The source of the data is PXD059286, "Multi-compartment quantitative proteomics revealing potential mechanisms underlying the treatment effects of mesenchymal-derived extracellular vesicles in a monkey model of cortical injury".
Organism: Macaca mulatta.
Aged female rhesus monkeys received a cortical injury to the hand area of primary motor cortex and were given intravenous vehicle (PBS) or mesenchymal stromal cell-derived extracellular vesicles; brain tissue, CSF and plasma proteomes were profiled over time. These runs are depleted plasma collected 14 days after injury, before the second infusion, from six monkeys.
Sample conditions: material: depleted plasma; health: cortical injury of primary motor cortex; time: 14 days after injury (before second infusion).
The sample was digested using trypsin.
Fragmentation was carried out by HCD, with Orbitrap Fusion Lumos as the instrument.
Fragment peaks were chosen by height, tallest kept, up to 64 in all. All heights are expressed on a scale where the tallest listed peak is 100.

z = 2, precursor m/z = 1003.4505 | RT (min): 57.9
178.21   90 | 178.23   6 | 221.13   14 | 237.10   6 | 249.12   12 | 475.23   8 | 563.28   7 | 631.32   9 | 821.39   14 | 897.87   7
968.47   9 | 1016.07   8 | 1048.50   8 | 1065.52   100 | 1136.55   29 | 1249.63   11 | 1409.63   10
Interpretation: TFTC[+57.0215]SC[+57.0215]LAPFSGNKC[+57.0215]QK 0.90
Elemental formula: C84H132N24O27S3; Precursor mass error: +0.4 ppm; Matched intensity: 59%; Bonds covered: 6 of 16; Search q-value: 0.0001
Peak annotations: a2+ at 221.13; b2+ at 249.12; int PFSGNK at 631.32; y7+ at 821.39; y8+ at 968.47; y9-NH3+ at 1048.50; y9+ at 1065.52; y10+ at 1136.55; y11+ at 1249.63